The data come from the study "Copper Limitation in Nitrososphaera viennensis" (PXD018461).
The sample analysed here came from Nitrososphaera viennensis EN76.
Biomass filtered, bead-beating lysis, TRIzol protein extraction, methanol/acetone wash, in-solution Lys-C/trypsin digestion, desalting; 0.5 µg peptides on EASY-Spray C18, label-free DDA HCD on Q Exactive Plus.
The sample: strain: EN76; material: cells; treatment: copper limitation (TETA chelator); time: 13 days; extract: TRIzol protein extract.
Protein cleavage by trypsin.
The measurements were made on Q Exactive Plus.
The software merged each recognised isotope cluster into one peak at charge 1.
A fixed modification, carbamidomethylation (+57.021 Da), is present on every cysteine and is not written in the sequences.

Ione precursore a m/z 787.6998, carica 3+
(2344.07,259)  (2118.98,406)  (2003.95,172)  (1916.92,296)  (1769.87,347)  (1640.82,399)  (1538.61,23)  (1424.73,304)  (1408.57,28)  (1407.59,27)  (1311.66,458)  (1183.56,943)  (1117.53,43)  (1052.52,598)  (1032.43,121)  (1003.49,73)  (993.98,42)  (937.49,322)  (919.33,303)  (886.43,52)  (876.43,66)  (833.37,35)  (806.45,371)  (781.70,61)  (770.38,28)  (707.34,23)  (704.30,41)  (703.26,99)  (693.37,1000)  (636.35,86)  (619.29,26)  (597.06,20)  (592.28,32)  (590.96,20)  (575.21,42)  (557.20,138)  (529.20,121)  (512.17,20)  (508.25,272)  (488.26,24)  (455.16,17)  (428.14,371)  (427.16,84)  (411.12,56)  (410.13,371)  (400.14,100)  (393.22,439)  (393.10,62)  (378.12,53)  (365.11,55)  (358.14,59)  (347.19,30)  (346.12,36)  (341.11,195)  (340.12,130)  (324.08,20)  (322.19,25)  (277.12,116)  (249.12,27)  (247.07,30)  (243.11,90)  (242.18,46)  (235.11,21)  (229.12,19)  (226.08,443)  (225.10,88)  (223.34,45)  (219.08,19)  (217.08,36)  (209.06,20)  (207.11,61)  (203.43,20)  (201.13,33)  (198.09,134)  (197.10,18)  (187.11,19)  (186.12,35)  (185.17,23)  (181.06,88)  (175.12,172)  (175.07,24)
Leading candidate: QNDSFETDLKMDMLGKDAFR - high, 99%
Mods: none
Molecular formula: C100H157N27O35S2
Backbone bonds with an ion: 18 of 19
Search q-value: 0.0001
Species: Nitrososphaera viennensis
Observed mass: 2360.078 Da
Marked peaks: 693.37 is y6, 1183.56 is y10, 1052.52 is y9, 1311.66 is y11, 226.08 is b2-NH3, 393.22 is y3, 2118.98 is y18, 1640.82 is y14, 806.45 is y7, 428.14 is b4-NH3, 1769.87 is y15, 937.49 is y8, 1424.73 is y12, 919.33 is b8-H2O, 1916.92 is y16, 508.25 is y4, 341.11 is b3-NH3, 175.12 is y1, 2003.95 is y17, 340.12 is b3-H2O, 1032.43 is b9-H2O, 277.12 is FE internal, 703.26 is b6-H2O, 243.11 is b2, 225.10 is b2-H2O, 636.35 is y5, 427.16 is b4-H2O, 876.43 is y15-H2O²⁺, 207.11 is SF-CO internal, 781.70 is precursor-H2O³⁺, 358.14 is b3, 378.12 is MDM internal, 242.18 is LK internal, 575.21 is b5-NH3, 993.98 is y17-NH3²⁺, 346.12 is ETD internal, 217.08 is TD internal, 186.12 is GK internal, 201.13 is DL-CO internal, 592.28 is y10²⁺, 247.07 is MD internal, 347.19 is y6²⁺, 770.38 is y13²⁺, 1407.59 is b12-NH3, 249.12 is FE-CO internal, 322.19 is y2, 1538.61 is b13-NH3, 235.11 is SF internal, 219.08 is MD-CO internal, 229.12 is DL internal